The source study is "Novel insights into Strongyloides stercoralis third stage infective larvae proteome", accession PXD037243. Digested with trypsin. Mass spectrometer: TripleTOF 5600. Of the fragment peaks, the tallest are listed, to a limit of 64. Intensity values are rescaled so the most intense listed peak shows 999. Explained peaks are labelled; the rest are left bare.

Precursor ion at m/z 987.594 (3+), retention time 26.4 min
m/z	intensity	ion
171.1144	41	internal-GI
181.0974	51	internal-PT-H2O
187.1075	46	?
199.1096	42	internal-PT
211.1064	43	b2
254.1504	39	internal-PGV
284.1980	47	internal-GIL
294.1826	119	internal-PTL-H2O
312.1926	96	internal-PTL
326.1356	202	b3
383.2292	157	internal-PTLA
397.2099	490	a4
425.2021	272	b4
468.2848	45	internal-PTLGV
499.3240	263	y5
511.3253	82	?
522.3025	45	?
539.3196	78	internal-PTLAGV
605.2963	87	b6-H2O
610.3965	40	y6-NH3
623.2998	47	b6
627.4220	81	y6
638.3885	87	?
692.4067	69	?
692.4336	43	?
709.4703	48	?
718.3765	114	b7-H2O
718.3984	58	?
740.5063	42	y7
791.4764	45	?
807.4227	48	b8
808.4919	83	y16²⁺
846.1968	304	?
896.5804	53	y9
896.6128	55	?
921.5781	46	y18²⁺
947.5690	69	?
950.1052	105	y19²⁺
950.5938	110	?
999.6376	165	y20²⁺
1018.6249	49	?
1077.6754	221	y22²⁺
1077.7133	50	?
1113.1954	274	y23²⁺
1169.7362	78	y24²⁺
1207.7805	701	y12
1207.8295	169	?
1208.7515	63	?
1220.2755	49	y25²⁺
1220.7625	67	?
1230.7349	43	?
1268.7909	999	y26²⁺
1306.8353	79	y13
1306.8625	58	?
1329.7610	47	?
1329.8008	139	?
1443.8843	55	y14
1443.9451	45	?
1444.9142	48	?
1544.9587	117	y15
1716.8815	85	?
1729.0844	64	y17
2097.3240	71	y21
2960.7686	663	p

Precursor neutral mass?
The m/z less the proton mass (1.00728), all multiplied by 3, is 2959.760 Da.

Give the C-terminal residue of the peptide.
Lysine, K.

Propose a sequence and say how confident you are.
(-17.03)-QVDVPTLAGVVGILATHVPTLGVIKPGVVK (very strong)

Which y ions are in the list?
y5, y6, y7, y9, y12, y13, y14, y15, y16, y17, y18, y19, y20, y21, y22, y23, y24, y25 and y26.